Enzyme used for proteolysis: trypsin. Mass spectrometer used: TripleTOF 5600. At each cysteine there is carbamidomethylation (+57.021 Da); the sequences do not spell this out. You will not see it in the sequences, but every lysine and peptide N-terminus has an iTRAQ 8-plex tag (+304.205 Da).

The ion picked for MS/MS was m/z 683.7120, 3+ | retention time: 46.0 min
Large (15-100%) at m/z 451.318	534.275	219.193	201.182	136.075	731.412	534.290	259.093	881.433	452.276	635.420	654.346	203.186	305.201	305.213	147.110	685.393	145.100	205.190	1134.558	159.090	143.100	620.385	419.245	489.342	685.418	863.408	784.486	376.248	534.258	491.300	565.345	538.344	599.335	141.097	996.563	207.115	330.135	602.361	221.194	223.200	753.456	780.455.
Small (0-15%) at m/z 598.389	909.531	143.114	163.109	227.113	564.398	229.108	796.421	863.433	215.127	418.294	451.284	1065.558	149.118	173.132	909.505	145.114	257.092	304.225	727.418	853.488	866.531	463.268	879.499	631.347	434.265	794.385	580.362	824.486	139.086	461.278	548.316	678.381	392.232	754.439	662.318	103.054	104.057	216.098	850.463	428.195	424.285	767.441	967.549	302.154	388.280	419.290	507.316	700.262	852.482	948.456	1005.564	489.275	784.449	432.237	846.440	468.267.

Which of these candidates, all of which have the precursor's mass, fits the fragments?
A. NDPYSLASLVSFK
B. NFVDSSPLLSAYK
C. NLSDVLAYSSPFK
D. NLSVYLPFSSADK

Which one? A, NDPYSLASLVSFK. Matches (b and y ions) = 9 for A, 2 for B, 2 for C and 1 for D.

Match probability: 99%
Interpreted peaks:
- 451.318: y1
- 598.389: y2
- 685.418: y3
- 784.486: y4
- 534.290: b2
- 631.347: b3
- 794.385: b4
- 881.433: b5
- 1065.558: b7
- 863.408: b5-H2O
- 1134.558: b8-H2O
- 136.075: imm(Y)
- 305.213: tag ion